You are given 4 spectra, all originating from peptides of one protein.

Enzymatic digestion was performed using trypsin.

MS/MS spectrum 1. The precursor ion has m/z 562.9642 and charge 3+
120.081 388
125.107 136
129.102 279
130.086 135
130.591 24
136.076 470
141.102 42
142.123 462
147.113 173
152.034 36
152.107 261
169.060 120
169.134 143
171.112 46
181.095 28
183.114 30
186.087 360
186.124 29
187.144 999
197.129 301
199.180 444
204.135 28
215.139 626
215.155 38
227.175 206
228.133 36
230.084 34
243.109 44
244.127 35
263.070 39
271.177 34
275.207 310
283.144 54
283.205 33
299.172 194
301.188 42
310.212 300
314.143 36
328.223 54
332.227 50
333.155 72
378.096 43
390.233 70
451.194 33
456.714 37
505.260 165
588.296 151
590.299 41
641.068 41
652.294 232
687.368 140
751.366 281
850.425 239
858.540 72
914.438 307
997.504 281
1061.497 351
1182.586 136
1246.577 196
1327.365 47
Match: LTLLGQFYVM(+15.99)DDKK
Confidence: near certain
Peak identities: 120.081 -> imm. F, 129.102 -> y(1)-H2O+, 130.086 -> y(1)-NH3+, 136.076 -> imm. Y, 147.113 -> y(1)+, 171.112 -> int LG, 186.087 -> int GQ, 187.144 -> a(2)+, 197.129 -> b(2)-H2O+, 199.180 -> int LL-CO, 215.139 -> b(2)+, 227.175 -> int LL, 244.127 -> y(4)-H2O++, 263.070 -> int M(+15.99)D, 275.207 -> y(2)+, 299.172 -> int LGQ, 310.212 -> b(3)-H2O+, 328.223 -> b(3)+, 333.155 -> int GQF, 378.096 -> int M(+15.99)DD, 390.233 -> y(3)+, 505.260 -> y(4)+, 588.296 -> y(5)-CH4SO+, 652.294 -> y(5)+, 687.368 -> y(6)-CH4SO+, 751.366 -> y(6)+, 850.425 -> y(7)-CH4SO+, 914.438 -> y(7)+, 1061.497 -> y(8)+, 1246.577 -> y(10)+

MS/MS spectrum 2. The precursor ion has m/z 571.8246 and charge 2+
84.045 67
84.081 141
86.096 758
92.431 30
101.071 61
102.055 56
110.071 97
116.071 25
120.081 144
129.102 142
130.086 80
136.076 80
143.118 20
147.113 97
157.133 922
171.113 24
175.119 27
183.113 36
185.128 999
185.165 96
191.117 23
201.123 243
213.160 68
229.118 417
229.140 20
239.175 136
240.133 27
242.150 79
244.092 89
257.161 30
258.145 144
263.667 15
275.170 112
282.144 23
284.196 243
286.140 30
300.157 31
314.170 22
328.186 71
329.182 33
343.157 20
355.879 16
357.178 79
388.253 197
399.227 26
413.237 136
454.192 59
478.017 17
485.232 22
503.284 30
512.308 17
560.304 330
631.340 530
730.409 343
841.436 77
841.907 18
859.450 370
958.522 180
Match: ALVEVAGDLQK
Confidence: near certain
Peak identities: 84.045 -> imm. E-H2O, 84.081 -> imm. K-NH3, 86.096 -> imm. L/I, 101.071 -> imm. Q, 102.055 -> imm. E, 129.102 -> y(1)-H2O+, 130.086 -> y(1)-NH3+, 143.118 -> int VA-CO, 147.113 -> y(1)+, 157.133 -> a(2)+, 171.113 -> int VA, 185.128 -> b(2)+, 185.165 -> int LV-CO, 201.123 -> int VE-CO, 213.160 -> int LV, 229.118 -> int VE, 242.150 -> int LQ, 244.092 -> int AGD, 257.161 -> y(2)-H2O+, 258.145 -> y(2)-NH3+, 275.170 -> y(2)+, 282.144 -> int EVA-H2O, 284.196 -> b(3)+, 286.140 -> int GDL, 300.157 -> int EVA, 328.186 -> int VEV, 357.178 -> int DLQ, 388.253 -> y(3)+, 413.237 -> b(4)+, 503.284 -> y(4)+, 512.308 -> b(5)+, 560.304 -> y(5)+, 631.340 -> y(6)+, 730.409 -> y(7)+, 841.436 -> y(8)-H2O+, 859.450 -> y(8)+, 958.522 -> y(9)+

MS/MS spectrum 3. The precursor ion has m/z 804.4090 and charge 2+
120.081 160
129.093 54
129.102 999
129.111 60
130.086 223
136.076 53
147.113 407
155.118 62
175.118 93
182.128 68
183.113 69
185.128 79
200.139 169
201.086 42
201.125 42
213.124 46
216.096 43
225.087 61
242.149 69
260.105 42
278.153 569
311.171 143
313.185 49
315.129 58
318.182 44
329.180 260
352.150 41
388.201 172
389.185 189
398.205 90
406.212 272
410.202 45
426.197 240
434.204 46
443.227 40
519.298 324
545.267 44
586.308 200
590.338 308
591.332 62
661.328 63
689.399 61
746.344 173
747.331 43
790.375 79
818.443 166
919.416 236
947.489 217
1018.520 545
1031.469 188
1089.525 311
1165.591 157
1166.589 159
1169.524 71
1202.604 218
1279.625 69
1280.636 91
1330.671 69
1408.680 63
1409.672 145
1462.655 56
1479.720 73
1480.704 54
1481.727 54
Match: KAENFAEEVALQMK
Confidence: near certain
Peak identities: 120.081 -> imm. F, 129.102 -> y(1)-H2O+, 130.086 -> y(1)-NH3+, 147.113 -> y(1)+, 182.128 -> b(2)-H2O+, 183.113 -> b(2)-NH3+, 185.128 -> int AL, 200.139 -> b(2)+, 201.086 -> int AE, 242.149 -> int LQ, 260.105 -> int QM, 278.153 -> y(2)+, 311.171 -> b(3)-H2O+, 313.185 -> int ALQ, 315.129 -> int AEN, 329.180 -> b(3)+, 388.201 -> y(3)-H2O+, 389.185 -> y(3)-NH3+, 406.212 -> y(3)+, 426.197 -> b(4)-NH3+, 443.227 -> b(4)+, 519.298 -> y(4)+, 545.267 -> b(10)++, 590.338 -> y(5)+, 661.328 -> b(6)+, 689.399 -> y(6)+, 790.375 -> b(7)+, 818.443 -> y(7)+, 919.416 -> b(8)+, 947.489 -> y(8)+, 1018.520 -> y(9)+, 1089.525 -> b(10)+, 1165.591 -> y(10)+, 1166.589 -> y(10)+ isotope, 1202.604 -> b(11)+, 1279.625 -> y(11)+, 1280.636 -> y(11)+ isotope, 1330.671 -> b(12)+, 1408.680 -> y(12)+, 1479.720 -> y(13)+

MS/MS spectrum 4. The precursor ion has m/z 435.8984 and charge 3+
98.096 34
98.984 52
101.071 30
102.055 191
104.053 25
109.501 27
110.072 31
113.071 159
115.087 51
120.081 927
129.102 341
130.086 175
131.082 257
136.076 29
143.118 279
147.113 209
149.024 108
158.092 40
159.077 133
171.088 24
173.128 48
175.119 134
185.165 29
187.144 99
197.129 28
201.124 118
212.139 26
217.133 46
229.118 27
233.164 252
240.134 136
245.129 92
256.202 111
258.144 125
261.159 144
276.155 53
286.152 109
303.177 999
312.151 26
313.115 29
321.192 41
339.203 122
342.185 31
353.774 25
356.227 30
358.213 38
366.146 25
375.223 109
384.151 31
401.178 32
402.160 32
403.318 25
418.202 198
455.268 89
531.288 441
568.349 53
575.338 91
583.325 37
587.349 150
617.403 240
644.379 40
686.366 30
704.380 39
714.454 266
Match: FIADNTLIDQR
Confidence: near certain
Peak identities: 101.071 -> imm. Q, 120.081 -> imm. F, 158.092 -> y(1)-NH3+, 175.119 -> y(1)+, 201.124 -> int ID-CO, 229.118 -> int ID, 233.164 -> a(2)+, 261.159 -> b(2)+, 286.152 -> y(2)-NH3+, 303.177 -> y(2)+, 401.178 -> y(3)-NH3+, 402.160 -> int ADNT, 418.202 -> y(3)+, 531.288 -> y(4)+
Looks chimeric with: QKVPFESLVEK [z=3] - 147.113 -> y(1)+, 276.155 -> y(2)+, 356.227 -> b(3)+, 375.223 -> y(3)+, 575.338 -> y(5)+, 704.380 -> y(6)+

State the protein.
Elongation factor Ts (tsf, P55975, Helicobacter pylori).

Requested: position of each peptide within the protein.
ALVEVAGDLQK (26-36), FIADNTLIDQR (284-294), LTLLGQFYVMDDKK (295-308), KAENFAEEVALQMK (342-355).

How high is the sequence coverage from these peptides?
50 of 355 amino acid residues (14%).